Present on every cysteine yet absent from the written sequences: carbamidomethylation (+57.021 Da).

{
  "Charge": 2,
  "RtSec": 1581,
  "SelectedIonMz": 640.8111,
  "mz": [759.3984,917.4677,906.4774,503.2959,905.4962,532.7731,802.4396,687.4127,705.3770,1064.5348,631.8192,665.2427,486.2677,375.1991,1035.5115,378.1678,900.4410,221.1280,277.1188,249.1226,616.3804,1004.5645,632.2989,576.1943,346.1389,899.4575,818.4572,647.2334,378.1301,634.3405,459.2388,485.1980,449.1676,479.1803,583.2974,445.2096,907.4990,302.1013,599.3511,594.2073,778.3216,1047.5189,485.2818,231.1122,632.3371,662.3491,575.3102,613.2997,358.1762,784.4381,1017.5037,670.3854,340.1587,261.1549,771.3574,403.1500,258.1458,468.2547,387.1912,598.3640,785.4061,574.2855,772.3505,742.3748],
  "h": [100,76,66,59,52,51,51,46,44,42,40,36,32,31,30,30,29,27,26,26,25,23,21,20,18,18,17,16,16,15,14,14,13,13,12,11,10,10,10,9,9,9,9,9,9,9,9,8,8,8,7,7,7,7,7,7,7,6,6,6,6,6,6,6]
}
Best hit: DTFDDAIKNNK (50%) or DTFDDALKNNK (50%)
These differ only by I and L, which have the same mass.
Peaks accounted for (top candidate):
- y2, 261.15
- y3, 375.20
- y4, 503.30
- y5, 616.38
- y6, 687.41
- y7, 802.44
- y8, 917.47
- y8(2+), 459.24
- y9, 1064.53
- y9(2+), 532.77
- y10(2+), 583.30
- b4, 479.18
- b5, 594.21
- b6, 665.24
- b7, 778.32
- y3-17, 358.18
- y4-18, 485.28
- y4-17, 486.27
- y5-17, 599.35
- y6-17, 670.39
- y7-18, 784.44
- y7-17, 785.41
- y8-18, 899.46
- y8-17, 900.44
- y9-17, 1047.52
- y10-18(2+), 574.29
- b3-18, 346.14
- b5-18, 576.19
- b6-18, 647.23
- prec-17(2+), 632.30
- internal-TF-28, 221.13
- internal-TF-18, 231.11
- internal-TF, 249.12
- internal-DDA, 302.10
- internal-FDD, 378.13
- internal-FDDA, 449.17

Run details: The specimen is from Adineta vaga. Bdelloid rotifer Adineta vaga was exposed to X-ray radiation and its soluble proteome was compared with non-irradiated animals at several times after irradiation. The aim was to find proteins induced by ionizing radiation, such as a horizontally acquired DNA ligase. The sample: material: whole animal soluble protein extract. The protease used was trypsin. The mass spectrometer used for acquisition was timsTOF Pro.